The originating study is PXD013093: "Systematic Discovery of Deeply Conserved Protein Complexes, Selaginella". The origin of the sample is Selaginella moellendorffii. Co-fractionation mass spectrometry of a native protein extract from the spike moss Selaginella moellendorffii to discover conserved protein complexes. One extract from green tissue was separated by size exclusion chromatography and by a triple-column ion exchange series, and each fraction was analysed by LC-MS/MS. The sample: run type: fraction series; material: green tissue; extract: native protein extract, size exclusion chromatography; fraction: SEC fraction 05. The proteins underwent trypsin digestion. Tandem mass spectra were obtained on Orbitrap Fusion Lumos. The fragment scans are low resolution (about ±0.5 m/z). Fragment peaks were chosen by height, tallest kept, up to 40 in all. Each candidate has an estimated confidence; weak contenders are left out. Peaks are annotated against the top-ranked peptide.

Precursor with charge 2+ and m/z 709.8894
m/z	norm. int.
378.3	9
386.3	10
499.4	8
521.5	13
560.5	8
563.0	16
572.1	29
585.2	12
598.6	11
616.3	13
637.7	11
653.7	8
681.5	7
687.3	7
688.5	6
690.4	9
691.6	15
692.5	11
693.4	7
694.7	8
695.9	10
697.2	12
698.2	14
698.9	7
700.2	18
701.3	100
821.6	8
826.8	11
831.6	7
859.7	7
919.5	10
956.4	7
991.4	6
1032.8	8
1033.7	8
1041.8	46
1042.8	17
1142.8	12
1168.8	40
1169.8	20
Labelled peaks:
y5: 560.5
y10: 1041.8
y10^2+: 521.5
y11 +T: 1142.8
y11^2+: 572.1
y12^2+ +Y: 653.7
b3 +IYT: 378.3
b8: 859.7
a8: 831.6
precursor-H2O^2+: 701.3
y10 isotope: 1042.8
Best candidate: IYTPVDAVSQAVR (prob. 85%); something else (prob. 15%)
PTMs: none
Chemical formula: C63H103N17O20
Precursor mass error: +5.4 ppm
Intensity explained: 44%
Cleavages seen: 4 of 12
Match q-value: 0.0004